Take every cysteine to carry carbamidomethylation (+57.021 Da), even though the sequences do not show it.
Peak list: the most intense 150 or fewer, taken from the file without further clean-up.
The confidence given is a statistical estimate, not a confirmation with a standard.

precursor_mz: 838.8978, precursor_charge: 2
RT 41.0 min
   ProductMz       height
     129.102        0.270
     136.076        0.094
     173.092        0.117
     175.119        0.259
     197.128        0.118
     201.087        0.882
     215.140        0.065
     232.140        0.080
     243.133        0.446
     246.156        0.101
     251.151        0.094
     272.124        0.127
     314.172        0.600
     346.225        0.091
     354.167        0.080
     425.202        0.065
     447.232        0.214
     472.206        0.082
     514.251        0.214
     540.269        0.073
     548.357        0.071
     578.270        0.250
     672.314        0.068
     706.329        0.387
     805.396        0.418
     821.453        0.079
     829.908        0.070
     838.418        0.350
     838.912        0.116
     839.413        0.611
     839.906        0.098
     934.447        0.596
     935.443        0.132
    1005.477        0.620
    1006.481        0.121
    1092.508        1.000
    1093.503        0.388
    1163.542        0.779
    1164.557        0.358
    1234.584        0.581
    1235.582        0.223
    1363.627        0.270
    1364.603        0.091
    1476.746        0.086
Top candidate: AELEAASAEVQMSNAR
Confidence: 99%
Could also be: none
Elemental formula: C67H113N21O27S; Mass error: -1.5 ppm; Matched intensity: 75%; Taxon: Myxococcus xanthus; Measured neutral mass: 1675.781 Da
Fragment annotation: 173.092: a2 | 175.119: y1 | 201.087: b2 | 215.140: int. EL-CO | 243.133: int. EL | 246.156: y2 | 272.124: int. EAA | 314.172: b3 | 425.202: b4-H2O | 447.232: y4 | 514.251: b5 | 578.270: y5 | 672.314: b7 | 706.329: y6 | 805.396: y7 | 934.447: y8 | 935.443: y8 M+1 | 1005.477: y9 | 1006.481: y9 M+1 | 1092.508: y10 | 1093.503: y10 M+1 | 1163.542: y11 | 1234.584: y12 | 1235.582: y12 M+1 | 1363.627: y13

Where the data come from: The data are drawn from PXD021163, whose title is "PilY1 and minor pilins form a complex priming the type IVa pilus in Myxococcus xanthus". Derived from Myxococcus xanthus DK 1622. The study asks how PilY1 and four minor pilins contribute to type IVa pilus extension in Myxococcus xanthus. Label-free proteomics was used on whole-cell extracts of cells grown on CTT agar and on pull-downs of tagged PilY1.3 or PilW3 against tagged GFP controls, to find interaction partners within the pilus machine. Experimental condition: strain: DK1622 derivative. Proteolysis was carried out with trypsin. Spectrometer: Q Exactive.